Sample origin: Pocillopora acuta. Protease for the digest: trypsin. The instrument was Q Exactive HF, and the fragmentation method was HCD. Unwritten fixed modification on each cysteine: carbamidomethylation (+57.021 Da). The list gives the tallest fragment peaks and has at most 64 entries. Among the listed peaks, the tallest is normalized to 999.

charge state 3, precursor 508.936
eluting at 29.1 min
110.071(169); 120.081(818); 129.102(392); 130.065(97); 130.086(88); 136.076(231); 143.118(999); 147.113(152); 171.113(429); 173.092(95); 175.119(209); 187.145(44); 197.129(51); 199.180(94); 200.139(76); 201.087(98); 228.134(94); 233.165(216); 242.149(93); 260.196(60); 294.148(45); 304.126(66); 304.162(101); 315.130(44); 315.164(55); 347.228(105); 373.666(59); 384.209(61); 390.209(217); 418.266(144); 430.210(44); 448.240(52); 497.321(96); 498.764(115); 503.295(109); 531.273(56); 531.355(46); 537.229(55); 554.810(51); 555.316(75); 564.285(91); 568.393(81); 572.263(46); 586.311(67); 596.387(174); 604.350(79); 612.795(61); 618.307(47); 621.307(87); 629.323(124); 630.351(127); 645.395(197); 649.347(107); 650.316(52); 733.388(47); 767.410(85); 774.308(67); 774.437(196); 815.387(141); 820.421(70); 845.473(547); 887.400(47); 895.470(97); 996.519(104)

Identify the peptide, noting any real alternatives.
GIINMTGAHVELNR (99%)

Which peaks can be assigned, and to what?
110.071: Imm-H
143.118: a2
171.113: b2
175.119: y1
384.209: y6^2
448.240: y8^2
498.764: y9^2
564.285: y10^2
612.795: y11-NH3^2
621.307: y11^2
630.351: y5
767.410: y6
895.470: y8
996.519: y9
Likely also present: GLAENIASLK, 2+, precursor 508.29. Ions: y1 147.113, b3 242.149, y2 260.196, y3 347.228, y4 418.266, y6 645.395, y7 774.437, y8 845.473